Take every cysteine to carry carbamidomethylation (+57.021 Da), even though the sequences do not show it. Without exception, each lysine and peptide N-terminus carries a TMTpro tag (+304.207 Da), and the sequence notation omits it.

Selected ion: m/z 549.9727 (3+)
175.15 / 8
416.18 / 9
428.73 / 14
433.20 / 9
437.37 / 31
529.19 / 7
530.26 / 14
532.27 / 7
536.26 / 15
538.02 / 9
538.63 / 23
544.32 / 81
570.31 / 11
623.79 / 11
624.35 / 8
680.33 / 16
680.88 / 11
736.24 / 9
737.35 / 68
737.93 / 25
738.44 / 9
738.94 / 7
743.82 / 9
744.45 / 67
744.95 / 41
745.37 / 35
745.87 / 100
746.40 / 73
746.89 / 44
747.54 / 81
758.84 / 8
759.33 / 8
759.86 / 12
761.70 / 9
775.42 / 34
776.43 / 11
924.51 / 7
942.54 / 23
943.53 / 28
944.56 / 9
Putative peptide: QHFRPEFLNR (confidence 0.99)
Chemical formula: C69[13C]7H115N21[15N]2O18
Theoretical neutral mass: 1646.8966 Da
Error: -0.2 ppm
Intensity explained: 29%
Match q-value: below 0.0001
Neutral mass: 1646.896 Da
Order not fixed by the main ion series: F3-R4, P5-F7
What each peak is:
* 175.15 = y1
* 433.20 = b1
* 437.37 = b4++
* 532.27 = y4-NH3
* 544.32 = precursor-H2O+++
* 570.31 = b2
* 623.79 = b7++
* 680.33 = b8++
* 737.35 = b9++
* 775.42 = y6
* 776.43 = y6 isotope

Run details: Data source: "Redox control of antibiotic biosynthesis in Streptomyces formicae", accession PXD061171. The analysed material came from Streptomyces formicae. Conditions of this sample: material: whole-cell biomass; medium: SFM agar; time: 5 days growth. The proteins underwent trypsin digestion. MS instrument: Orbitrap Eclipse | fragmentation: CID. Low-resolution MS/MS; allow 0.5 m/z on fragment masses.